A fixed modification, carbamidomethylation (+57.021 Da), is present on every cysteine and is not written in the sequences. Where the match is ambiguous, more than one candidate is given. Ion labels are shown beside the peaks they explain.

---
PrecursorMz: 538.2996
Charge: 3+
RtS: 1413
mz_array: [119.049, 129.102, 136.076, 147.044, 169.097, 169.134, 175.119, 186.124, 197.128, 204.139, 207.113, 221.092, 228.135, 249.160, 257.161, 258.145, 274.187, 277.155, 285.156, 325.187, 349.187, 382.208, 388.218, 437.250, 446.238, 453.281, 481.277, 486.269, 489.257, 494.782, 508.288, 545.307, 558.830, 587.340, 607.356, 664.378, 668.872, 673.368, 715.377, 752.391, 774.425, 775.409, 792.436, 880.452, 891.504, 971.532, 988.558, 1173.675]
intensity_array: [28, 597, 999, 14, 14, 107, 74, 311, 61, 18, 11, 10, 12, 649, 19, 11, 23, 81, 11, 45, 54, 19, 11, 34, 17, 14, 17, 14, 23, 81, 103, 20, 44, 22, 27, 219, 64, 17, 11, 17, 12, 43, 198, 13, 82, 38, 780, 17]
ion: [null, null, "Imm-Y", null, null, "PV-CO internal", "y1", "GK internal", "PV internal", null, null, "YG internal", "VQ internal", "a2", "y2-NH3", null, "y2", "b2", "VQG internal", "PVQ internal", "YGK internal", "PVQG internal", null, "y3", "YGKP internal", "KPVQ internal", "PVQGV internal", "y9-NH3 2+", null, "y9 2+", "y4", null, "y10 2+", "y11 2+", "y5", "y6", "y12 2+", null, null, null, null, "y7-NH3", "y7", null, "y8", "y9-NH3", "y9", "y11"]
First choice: YIYGKPVQGVAYVR
Posterior probability: 99%
Formula: C77H117N19O19 | Mass error: -0.2 ppm | Share of listed intensity explained: 84% | Bonds covered: 12 of 13 | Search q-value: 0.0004 | Precursor neutral mass: 1611.877 Da | Order not fixed by the main ion series: Y1-I2

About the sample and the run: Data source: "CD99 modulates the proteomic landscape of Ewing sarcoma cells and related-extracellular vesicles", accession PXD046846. The origin of the sample is Homo sapiens. The sample: strain: TC-71; material: extracellular vesicles from cell culture medium; health: Ewing sarcoma; medium: IMDM with 10% vesicle-depleted fetal bovine serum; time: 24 h conditioning; extract: RIPA lysate, tryptic digest. Proteins were proteolysed with trypsin. The instrument was Q Exactive.